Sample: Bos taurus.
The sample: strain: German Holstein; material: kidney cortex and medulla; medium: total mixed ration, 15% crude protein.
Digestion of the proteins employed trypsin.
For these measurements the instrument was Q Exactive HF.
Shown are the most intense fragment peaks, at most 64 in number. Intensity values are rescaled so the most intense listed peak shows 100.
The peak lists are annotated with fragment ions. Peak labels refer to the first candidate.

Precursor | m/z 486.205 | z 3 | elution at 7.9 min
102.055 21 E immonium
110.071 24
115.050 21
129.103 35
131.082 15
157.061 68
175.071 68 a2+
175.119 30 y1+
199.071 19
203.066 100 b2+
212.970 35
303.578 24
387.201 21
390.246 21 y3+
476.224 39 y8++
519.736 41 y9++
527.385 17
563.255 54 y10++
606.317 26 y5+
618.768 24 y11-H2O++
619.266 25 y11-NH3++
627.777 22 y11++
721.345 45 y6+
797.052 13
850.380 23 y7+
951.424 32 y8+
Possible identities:
- SDESSTEDTDKSR, probability 99%
Elemental formula: C54H89N17O30 | Theoretical neutral mass: 1455.5961 Da | Share of listed intensity explained: 66% | Cleavages seen: 9 of 12 | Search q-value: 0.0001 | Protein match: THO complex subunit 2 (THOC2, F1N153) | Position in protein: 1219-1231 | Organism: Bos taurus